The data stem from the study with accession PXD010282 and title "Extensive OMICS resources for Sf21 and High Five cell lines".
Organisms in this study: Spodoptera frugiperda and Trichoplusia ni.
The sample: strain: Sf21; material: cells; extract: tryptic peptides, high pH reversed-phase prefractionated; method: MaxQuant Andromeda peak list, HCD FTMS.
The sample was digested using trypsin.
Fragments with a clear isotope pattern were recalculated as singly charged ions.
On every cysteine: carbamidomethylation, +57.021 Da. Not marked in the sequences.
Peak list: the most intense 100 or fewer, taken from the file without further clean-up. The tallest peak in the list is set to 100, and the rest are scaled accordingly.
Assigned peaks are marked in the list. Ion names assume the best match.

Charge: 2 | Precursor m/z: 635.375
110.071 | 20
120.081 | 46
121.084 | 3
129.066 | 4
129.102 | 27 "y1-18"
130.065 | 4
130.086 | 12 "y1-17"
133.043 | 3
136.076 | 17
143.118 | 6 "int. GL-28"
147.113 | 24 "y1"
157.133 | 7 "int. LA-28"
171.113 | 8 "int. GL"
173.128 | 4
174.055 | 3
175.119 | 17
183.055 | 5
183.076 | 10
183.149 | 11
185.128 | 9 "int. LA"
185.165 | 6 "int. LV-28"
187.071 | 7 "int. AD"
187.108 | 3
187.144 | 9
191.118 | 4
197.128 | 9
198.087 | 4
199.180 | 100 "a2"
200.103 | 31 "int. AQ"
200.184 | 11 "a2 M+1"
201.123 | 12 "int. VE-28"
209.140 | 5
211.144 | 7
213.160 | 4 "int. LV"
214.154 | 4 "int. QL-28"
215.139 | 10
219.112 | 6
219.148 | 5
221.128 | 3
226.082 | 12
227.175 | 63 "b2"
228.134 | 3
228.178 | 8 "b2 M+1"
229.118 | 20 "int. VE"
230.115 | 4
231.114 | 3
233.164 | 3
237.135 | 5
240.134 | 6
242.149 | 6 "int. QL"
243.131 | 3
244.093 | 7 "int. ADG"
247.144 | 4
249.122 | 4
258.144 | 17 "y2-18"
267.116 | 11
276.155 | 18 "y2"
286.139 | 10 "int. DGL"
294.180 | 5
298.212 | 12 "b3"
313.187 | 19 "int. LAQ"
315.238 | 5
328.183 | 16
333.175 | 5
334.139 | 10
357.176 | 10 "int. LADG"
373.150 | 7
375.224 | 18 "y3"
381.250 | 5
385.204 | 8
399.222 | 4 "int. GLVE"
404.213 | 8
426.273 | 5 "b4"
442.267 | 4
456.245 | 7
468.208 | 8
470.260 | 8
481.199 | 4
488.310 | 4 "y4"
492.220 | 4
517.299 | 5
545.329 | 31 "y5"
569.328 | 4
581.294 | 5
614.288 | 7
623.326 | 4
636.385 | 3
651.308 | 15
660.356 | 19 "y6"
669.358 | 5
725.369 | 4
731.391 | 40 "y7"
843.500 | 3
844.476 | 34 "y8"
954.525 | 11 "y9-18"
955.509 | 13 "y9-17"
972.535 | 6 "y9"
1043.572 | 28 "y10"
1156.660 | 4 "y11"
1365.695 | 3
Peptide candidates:
#1 LLAQLADGLVEK (99%)
Formula: C57H100N14O18
Calculated mass: 1268.7340 Da
Backbone bonds with an ion: 11 of 11
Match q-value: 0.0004
Neutral mass: 1268.735 Da
Order not shown by the fragments: none